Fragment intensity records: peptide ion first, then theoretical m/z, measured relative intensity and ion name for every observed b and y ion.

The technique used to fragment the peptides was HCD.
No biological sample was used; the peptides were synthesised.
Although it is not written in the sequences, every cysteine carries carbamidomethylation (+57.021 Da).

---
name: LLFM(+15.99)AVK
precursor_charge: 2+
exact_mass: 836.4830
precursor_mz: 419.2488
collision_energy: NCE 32
x: [147.113, 227.175, 246.181, 306.165, 317.218, 362.707, 374.244, 464.254, 592.316, 611.322, 724.406]
RelativeIntensity: [22, 23, 18, 3, 28, 3, 3, 18, 1, 100, 35]
label: ["y1", "b2", "y2", "y5(2+)", "y3", "y6(2+)", "b3", "y4", "b5", "y5", "y6"]

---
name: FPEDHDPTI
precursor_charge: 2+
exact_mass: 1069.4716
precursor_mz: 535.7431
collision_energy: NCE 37
x: [132.102, 233.150, 245.128, 330.202, 371.146, 462.209, 489.198, 626.257, 741.284, 826.358, 923.411]
RelativeIntensity: [59, 25, 16, 59, 31, 24, 10, 18, 100, 12, 27]
label: ["y1", "y2", "b2", "y3", "b6(2+)", "y8(2+)", "b4", "b5", "b6", "y7", "y8"]

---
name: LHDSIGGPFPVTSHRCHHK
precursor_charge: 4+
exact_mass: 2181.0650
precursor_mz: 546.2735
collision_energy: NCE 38
x: [147.113, 251.150, 284.172, 366.177, 389.198, 420.212, 453.209, 481.230, 511.259, 531.754, 581.288, 606.306, 623.315, 629.815, 680.336, 703.349, 723.362, 737.362, 751.875, 874.421, 924.457, 961.453, 1062.501, 1161.569]
RelativeIntensity: [13, 16, 20, 9, 4, 8, 9, 5, 3, 18, 18, 6, 6, 100, 80, 10, 3, 4, 4, 7, 4, 6, 7, 4]
label: ["y1", "b2", "y2", "b3", "b8(2+)", "y10(3+)", "b4", "y7(2+)", "b10(2+)", "y8(2+)", "y9(2+)", "y16(3+)", "b6", "y10(2+)", "b7", "y11(2+)", "b14(2+)", "y5", "y12(2+)", "y6", "b9", "y7", "y8", "y9"]